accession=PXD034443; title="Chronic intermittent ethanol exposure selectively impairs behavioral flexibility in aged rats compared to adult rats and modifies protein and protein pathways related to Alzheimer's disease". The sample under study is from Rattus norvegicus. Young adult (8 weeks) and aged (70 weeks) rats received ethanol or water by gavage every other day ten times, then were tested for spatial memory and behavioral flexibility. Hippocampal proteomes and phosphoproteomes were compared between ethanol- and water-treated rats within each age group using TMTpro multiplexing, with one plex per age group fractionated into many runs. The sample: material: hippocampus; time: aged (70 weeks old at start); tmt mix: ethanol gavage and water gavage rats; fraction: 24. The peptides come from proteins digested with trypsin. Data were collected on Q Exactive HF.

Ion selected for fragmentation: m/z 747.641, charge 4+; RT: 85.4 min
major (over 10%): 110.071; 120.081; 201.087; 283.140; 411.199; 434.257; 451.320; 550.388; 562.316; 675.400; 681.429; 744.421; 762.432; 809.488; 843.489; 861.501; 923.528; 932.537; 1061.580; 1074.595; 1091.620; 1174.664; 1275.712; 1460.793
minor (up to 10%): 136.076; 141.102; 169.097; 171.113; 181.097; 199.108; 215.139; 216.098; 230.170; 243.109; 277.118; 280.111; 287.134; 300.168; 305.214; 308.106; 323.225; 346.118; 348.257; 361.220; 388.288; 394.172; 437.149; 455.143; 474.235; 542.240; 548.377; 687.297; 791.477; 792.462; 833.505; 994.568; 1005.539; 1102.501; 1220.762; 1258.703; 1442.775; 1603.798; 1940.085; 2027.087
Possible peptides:
#1 (tmtpro)-EQLSVAEITNAC(cam)FEPANQMVK(tmtpro) | 99%
PTMs: a TMTpro tag on the N-terminus, carbamidomethylation on C12 and a TMTpro tag on K21 | Calculated monoisotopic mass: 2986.5389 Da | Share of listed intensity explained: 89% | Cleavages seen: 17 of 20 | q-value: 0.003 | Neutral mass: 2986.535 Da | Peptide ends: one end was not made by the enzyme | Residues the ladder does not order: N10-A11, C12-E14
Peaks accounted for:
120.081: F immonium
141.102: int(PA-CO)
169.097: int(PA)
171.113: int(VA)
201.087: int(AE)
215.139: int(IT)
216.098: int(TN)
243.109: int(NQ)
277.118: int(FE)
280.111: int(C(cam)F-CO)
283.140: int(PAN)
287.134: int(TNA)
305.214: tag ion
308.106: int(C(cam)F)
346.118: int(NAC(cam))
411.199: int(PANQ)
434.257: b1
437.149: int(C(cam)FE)
451.320: y1
542.240: int(PANQM)
550.388: y2
562.316: b2
675.400: b3
681.429: y3
744.421: b4-H2O
762.432: b4
791.477: y4-H2O
792.462: y4-NH3
809.488: y4
833.505: a5
843.489: b5-H2O
861.501: b5
923.528: y5
932.537: b6
994.568: y6
1061.580: b7
1074.595: y7-NH3
1091.620: y7
1174.664: b8
1275.712: b9
1442.775: b11-H2O
1460.793: b11
1603.798: b12-NH3